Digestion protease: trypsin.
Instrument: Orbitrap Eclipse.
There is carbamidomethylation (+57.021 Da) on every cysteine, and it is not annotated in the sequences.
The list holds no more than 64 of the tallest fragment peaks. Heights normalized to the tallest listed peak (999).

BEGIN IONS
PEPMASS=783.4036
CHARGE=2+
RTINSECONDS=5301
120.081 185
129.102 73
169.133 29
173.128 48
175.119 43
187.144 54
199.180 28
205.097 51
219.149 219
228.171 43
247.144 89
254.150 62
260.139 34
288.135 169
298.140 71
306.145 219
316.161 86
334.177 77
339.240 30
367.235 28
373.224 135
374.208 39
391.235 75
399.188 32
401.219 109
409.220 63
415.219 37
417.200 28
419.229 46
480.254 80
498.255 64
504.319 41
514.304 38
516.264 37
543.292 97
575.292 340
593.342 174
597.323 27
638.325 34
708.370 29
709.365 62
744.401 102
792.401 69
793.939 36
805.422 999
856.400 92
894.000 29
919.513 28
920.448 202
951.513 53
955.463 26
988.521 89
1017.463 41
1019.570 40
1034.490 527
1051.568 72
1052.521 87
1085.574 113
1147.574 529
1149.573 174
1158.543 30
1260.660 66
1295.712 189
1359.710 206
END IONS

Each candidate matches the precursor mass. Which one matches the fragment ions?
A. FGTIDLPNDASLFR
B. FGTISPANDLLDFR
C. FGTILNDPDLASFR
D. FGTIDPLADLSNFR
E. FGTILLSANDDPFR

C
Matched b and y ion counts: 9 for A, 6 for B, 13 for C, 7 for D and 7 for E.

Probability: 99%
Ions assigned: 120.081 immonium F, 175.119 y1, 205.097 b2, 288.135 b3-H2O, 306.145 b3, 391.235 a4, 401.219 b4-H2O, 409.220 y3, 419.229 b4, 480.254 y4, 514.304 b5-H2O, 593.342 y5, 708.370 y6, 805.422 y7, 920.448 y8, 1017.463 y9-NH3, 1034.490 y9, 1147.574 y10, 1260.660 y11
Likely co-fragmented peptide: VFSIDTVVKPLPPVM(ox)AYNVSR (3+), giving 247.144 b2, 334.177 b3, 638.325 y5, 709.365 y6, 856.400 y7, 955.463 y8, 1052.521 y9, 1149.573 y10, 1359.710 y12